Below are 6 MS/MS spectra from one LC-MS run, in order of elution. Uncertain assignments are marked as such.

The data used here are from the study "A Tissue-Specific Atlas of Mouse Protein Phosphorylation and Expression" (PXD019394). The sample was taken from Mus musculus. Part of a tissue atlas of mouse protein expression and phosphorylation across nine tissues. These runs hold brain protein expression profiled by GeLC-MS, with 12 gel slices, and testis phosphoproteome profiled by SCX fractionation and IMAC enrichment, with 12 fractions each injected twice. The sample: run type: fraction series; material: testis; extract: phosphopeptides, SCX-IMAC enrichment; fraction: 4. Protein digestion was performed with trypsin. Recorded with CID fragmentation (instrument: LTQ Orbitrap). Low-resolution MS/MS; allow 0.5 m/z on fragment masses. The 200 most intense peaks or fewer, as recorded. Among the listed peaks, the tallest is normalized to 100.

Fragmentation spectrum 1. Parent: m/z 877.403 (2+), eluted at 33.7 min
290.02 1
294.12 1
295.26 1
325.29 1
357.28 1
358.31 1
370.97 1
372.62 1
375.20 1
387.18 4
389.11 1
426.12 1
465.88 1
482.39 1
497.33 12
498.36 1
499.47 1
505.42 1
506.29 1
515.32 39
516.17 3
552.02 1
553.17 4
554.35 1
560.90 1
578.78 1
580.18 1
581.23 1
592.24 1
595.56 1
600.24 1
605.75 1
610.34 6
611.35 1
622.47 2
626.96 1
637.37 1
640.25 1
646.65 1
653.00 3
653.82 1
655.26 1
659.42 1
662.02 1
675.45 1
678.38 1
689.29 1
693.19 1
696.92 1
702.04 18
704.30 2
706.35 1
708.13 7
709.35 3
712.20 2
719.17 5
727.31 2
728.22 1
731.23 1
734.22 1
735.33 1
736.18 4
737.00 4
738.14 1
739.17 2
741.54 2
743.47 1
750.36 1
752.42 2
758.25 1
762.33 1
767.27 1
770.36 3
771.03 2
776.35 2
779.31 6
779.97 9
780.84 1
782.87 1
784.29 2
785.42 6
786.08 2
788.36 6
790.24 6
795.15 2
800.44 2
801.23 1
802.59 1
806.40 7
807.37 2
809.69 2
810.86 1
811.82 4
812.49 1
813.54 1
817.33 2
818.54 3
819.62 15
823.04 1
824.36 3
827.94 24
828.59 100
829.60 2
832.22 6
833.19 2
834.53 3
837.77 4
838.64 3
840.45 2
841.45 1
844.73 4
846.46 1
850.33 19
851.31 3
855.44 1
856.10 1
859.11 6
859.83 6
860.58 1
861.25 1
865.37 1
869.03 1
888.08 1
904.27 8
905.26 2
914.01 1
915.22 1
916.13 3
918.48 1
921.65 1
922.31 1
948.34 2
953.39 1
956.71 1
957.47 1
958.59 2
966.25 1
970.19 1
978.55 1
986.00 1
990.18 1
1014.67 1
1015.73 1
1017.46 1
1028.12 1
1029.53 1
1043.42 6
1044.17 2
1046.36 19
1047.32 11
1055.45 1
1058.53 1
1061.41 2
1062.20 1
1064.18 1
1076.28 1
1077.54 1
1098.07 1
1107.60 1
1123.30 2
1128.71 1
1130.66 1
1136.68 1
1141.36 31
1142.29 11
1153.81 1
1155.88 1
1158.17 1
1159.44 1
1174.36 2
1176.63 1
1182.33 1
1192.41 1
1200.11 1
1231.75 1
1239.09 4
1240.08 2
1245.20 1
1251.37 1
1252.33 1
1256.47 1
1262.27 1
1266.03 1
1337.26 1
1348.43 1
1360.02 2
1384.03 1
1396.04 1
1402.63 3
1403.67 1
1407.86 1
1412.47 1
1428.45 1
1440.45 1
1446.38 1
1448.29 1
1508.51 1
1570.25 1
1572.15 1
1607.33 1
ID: LAS[Phospho]PMKPVPGT[Phospho]PPSSK (confidence 85%) or LAS[Phospho]PMKPVPGTPPSS[Phospho]K (confidence 5%) or LAS[Phospho]PMKPVPGTPPS[Phospho]SK (confidence 5%)
These differ only in where the modification sits.
Chemical formula: C71H122N18O27P2S | Explained intensity: 53% | Bonds covered: 5 of 15 | Order not fixed by the main ion series: L1-A2, P4-K6, P7-V8, P9-T11, P12-K16
Assigned peaks under the best match:
515.32 y5+
850.33 y8+
1046.36 y10+
1402.63 y13+
702.04 y13++
785.42 y14++
708.13 b6+
904.27 b8+
497.33 y5-H2O+
752.42 y8-H3PO4+
832.22 y8-H2O+
948.34 y10-H3PO4+
610.34 b6-H3PO4+
788.36 b7-NH3+
806.40 b8-H3PO4+
1141.36 b11-H3PO4+
828.59 p-H3PO4++
498.36 y5-H2O+ isotope
516.17 y5+ isotope
611.35 b6-H3PO4+ isotope
807.37 b8-H3PO4+ isotope
905.26 b8+ isotope
1047.32 y10+ isotope
1142.29 b11-H3PO4+ isotope
1403.67 y13+ isotope

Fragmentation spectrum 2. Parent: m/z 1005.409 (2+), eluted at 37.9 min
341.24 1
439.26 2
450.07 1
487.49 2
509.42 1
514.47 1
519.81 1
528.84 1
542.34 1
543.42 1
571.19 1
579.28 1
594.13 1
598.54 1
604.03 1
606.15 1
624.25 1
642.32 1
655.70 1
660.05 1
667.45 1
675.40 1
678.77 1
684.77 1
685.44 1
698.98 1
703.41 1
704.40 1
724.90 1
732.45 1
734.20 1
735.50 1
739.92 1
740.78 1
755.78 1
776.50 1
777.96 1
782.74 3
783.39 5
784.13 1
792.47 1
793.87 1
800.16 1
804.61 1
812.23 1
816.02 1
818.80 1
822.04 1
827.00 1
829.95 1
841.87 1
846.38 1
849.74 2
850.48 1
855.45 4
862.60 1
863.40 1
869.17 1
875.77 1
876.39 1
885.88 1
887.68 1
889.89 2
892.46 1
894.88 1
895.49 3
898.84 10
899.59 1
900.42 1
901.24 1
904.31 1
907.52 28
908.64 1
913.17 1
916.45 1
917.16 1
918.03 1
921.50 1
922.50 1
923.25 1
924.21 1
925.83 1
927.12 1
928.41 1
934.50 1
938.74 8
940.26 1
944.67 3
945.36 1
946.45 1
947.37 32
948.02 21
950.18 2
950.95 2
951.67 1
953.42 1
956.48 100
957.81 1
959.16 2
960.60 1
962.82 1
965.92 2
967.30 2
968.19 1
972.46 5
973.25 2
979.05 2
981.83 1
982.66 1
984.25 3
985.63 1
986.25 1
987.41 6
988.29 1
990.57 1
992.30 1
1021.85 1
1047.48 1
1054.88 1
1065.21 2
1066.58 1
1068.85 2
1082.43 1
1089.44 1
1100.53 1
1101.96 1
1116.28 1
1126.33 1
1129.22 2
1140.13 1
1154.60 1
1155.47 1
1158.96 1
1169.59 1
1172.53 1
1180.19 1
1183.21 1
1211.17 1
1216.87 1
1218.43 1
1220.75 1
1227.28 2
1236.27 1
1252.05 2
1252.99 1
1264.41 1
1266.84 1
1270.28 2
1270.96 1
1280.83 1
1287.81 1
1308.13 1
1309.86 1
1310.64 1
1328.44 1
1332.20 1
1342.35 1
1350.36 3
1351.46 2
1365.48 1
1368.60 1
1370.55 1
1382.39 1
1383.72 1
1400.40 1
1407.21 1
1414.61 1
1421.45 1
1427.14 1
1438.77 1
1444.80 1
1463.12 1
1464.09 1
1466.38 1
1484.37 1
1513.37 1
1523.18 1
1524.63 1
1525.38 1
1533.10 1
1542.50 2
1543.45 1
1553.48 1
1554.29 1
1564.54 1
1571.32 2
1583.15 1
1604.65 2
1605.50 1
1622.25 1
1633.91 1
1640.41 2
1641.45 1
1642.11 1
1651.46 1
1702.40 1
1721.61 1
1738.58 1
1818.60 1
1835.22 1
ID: DSGSVTLGLDS[Phospho]DSEKS[Phospho]PR (confidence 55%) or DSGSVTLGLDSDS[Phospho]EKS[Phospho]PR (confidence 35%) or DSGSVTLGLDS[Phospho]DS[Phospho]EKSPR (confidence 5%)
These differ only in where the modification sits.
Assigned peaks under the best match:
439.26 y3+
1065.21 y8+
1350.36 y11+
782.74 y13++
948.02 y17++
855.45 y16-H3PO4++
895.49 y16-H2O++
898.84 y17-H3PO4++
938.74 y17-H2O++
956.48 p-H3PO4++
1351.46 y11+ isotope

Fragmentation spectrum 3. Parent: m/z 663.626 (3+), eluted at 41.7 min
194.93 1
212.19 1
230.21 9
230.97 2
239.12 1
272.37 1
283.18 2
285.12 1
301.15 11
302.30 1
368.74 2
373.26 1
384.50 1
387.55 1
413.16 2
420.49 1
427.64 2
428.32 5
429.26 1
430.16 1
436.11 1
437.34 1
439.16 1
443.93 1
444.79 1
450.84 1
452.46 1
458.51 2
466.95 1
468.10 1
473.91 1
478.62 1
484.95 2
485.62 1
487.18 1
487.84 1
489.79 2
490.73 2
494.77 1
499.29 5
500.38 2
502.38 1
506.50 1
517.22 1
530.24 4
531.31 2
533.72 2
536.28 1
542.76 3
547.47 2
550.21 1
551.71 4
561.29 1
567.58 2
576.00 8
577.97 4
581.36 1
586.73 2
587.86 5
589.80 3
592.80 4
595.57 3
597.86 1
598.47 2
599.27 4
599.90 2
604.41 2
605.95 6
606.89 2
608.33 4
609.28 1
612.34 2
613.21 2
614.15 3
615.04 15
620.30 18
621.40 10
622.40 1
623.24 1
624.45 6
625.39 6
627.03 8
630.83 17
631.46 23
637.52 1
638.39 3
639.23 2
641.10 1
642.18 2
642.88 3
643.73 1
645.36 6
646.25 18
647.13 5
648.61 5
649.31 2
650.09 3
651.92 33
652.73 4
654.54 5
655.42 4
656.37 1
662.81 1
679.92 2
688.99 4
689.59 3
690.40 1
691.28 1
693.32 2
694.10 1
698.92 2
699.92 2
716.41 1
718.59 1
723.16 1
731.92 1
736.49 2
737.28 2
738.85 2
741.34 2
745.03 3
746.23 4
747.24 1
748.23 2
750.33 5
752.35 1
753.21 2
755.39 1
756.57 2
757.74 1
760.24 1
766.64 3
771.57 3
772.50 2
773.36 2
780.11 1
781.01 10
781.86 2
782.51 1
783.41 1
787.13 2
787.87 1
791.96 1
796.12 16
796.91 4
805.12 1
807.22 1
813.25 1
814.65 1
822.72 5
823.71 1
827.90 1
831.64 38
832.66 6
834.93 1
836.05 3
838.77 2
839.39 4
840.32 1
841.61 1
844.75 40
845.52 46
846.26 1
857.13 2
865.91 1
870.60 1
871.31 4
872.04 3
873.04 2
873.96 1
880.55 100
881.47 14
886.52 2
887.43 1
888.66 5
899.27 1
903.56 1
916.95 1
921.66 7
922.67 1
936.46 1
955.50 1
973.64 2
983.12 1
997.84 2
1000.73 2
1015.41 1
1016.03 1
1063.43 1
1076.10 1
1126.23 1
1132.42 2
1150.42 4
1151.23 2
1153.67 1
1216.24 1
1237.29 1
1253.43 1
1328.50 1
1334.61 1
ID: TQAPPT[Phospho]PDKVQMT[Phospho]WTK (confidence 95%)
Chemical formula: C81H131N21O31P2S | Explained intensity: 33% | Bonds covered: 5 of 15 | Order not fixed by the main ion series: T1-Q2, P4-P7, D8-Q11, T13-K16
Assigned peaks:
615.04 y4+
746.23 y5+
844.75 y13++
880.55 y14++
230.21 b2+
301.15 b3+
773.36 b7+
608.33 y10-H3PO4++
831.64 y14-H3PO4++
283.18 b3-H2O+
796.12 y13-H3PO4++ or y12++
631.46 p-H3PO4+++
747.24 y5+ isotope

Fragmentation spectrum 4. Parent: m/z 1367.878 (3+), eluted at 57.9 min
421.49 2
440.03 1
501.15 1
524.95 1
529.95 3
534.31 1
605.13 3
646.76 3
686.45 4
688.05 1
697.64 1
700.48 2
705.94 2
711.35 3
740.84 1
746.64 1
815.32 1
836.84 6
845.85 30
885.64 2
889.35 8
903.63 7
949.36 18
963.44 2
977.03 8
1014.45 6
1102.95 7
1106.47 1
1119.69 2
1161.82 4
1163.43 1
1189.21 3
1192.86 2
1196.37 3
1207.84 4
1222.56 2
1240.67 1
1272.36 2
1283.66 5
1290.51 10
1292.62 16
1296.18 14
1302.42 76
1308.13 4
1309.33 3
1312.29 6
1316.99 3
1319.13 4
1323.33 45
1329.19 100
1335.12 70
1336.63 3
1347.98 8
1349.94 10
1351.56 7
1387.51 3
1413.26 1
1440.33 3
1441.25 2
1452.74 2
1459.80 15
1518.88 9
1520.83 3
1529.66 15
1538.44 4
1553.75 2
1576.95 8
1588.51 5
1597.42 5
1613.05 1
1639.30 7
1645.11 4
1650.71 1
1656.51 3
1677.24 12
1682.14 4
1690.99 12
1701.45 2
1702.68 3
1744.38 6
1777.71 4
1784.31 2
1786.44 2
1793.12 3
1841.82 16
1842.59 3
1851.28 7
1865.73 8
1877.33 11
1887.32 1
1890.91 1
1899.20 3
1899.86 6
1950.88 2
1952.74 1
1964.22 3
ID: [Acetyl]-AEASFGSS[Phospho]S[Phospho]PVGSLSSEDHDFDPTAEMLVHDYDDER (confidence 15%) or [Acetyl]-AEASFGSSSPVGS[Phospho]LSS[Phospho]EDHDFDPTAEMLVHDYDDER (confidence 15%) or [Acetyl]-AEASFGSSSPVGS[Phospho]LS[Phospho]SEDHDFDPTAEMLVHDYDDER (confidence 10%) or [Acetyl]-AEASFGSSSPVGSLS[Phospho]S[Phospho]EDHDFDPTAEMLVHDYDDER (confidence 10%) or something unlisted (confidence 50%)
These differ only in where the modification sits.
Assigned peaks under the best match:
949.36 y7+
1292.62 y10+
711.35 y11++
1690.99 y14+
845.85 y14++
903.63 y15++
977.03 y16++
1102.95 y18++
1312.29 y22++
1777.71 y31++
605.13 b6+
1899.86 b34++
1964.22 b35++
1529.66 y27-H2O++
1518.88 b28-H2O++
1793.12 b33-H3PO4++
1335.12 p-H3PO4+++

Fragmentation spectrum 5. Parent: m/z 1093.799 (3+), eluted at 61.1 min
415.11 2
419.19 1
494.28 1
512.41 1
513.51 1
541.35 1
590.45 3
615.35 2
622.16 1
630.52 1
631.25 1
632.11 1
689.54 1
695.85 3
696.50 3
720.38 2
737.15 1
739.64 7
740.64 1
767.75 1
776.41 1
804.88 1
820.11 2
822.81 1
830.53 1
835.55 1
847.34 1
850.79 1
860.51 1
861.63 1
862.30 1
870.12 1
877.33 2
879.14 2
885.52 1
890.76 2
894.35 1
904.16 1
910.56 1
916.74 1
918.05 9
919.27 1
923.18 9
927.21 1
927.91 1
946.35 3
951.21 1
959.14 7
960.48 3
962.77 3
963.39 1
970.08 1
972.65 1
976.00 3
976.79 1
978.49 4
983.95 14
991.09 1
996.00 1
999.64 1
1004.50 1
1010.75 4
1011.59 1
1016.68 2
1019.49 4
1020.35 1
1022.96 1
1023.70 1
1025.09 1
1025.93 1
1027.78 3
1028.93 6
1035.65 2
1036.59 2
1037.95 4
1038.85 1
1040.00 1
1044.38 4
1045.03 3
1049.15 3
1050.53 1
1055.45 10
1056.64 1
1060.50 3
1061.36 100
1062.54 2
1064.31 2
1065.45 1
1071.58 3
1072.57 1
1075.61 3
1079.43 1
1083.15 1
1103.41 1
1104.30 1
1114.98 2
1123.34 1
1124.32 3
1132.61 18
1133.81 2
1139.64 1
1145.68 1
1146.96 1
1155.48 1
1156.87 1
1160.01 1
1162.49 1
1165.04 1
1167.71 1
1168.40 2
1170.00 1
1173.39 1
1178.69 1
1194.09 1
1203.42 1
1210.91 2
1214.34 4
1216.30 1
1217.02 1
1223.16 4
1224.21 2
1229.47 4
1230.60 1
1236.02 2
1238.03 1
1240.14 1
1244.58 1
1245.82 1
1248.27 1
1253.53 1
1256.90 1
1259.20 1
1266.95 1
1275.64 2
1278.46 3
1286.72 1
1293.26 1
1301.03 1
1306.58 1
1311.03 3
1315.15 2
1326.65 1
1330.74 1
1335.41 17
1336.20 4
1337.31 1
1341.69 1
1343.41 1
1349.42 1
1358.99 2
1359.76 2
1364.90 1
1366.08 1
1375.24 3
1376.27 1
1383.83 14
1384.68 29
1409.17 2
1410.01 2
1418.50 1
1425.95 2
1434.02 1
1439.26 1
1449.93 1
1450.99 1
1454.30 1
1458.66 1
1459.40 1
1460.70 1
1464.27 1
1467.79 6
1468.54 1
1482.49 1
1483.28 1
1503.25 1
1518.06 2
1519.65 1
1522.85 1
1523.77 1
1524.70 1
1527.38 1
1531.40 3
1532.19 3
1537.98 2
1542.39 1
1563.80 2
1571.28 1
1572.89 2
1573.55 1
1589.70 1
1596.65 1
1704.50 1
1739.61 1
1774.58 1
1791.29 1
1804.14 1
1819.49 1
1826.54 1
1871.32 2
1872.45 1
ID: TMIS[Phospho]PPQT[Phospho]PENADEMSPDAFLASVEKDAK (confidence 85%) or TMIS[Phospho]PPQTPENADEMS[Phospho]PDAFLASVEKDAK (confidence 5%) or T[Phospho]MISPPQT[Phospho]PENADEMSPDAFLASVEKDAK (confidence 5%)
These differ only in where the modification sits.
Chemical formula: C133H213N33O55P2S2 | Explained intensity: 43% | Bonds covered: 10 of 28 | Order not fixed by the main ion series: T1-I3, P5-Q7, P9-E10, A12-M15, P17-F20, L21-V24, E25-K29
Assigned peaks under the best match:
590.45 y5+
960.48 y9+
695.85 y13++
739.64 y14++
962.77 y18++
1019.49 y19++
1132.61 y21++
1223.16 y22++
1383.83 y25++
923.18 y25+++
1467.79 y26++
918.05 y17-H2O++
1375.24 y25-H2O++
983.95 y27-H3PO4+++
1037.95 b19-H3PO4++
1335.41 y25-H3PO4++ or y24++
1061.36 p-H3PO4+++

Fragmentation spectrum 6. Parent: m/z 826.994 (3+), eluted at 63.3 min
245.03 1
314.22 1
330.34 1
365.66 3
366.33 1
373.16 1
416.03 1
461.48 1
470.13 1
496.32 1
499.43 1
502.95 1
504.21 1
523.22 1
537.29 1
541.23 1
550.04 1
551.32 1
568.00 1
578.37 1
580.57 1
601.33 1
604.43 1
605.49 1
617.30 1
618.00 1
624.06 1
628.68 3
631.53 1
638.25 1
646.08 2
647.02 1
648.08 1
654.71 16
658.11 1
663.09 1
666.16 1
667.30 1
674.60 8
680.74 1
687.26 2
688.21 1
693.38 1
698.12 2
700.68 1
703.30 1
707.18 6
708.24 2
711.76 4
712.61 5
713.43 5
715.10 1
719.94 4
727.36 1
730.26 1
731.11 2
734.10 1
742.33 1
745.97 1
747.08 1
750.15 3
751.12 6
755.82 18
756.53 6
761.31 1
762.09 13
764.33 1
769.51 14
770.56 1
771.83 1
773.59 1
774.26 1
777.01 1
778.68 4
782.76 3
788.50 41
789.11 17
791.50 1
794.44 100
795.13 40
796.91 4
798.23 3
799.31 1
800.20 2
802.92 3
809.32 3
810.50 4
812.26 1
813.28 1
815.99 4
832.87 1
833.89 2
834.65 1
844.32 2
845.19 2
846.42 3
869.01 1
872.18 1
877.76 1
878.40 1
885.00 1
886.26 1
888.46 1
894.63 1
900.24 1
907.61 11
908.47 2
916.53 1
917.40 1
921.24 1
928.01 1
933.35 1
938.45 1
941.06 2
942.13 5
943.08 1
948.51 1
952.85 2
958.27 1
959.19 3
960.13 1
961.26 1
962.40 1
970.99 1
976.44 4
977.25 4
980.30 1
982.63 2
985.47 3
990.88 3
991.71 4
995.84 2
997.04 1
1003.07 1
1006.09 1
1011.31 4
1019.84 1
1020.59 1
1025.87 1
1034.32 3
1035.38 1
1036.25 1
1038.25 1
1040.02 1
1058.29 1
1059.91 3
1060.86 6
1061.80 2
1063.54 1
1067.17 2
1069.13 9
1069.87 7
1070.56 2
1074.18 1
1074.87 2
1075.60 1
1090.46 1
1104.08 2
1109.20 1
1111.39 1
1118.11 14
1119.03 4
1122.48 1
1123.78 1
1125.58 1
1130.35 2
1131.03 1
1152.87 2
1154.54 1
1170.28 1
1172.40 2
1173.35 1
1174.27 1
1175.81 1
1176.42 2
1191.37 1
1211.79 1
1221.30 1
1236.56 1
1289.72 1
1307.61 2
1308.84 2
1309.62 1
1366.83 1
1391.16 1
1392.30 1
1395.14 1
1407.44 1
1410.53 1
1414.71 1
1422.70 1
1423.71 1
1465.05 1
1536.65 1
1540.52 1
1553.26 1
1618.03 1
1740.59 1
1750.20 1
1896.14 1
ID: MLS[Phospho]SS[Phospho]FEDDPFFADSFLAHR (confidence 60%) or MLS[Phospho]S[Phospho]SFEDDPFFADSFLAHR (confidence 30%) or MLSS[Phospho]S[Phospho]FEDDPFFADSFLAHR (confidence 5%)
These differ only in where the modification sits.
Assigned peaks under the best match:
365.66 y6++
1307.61 y11+
654.71 y11++
711.76 y12++
769.51 y13++
907.61 y15++
990.88 y16++
1034.32 y17++
1118.11 y18++
713.43 y6-NH3+
985.47 y17-H3PO4++
1069.13 y18-H3PO4++
959.19 b8-H3PO4+
794.44 p-H3PO4+++
960.13 b8-H3PO4+ isotope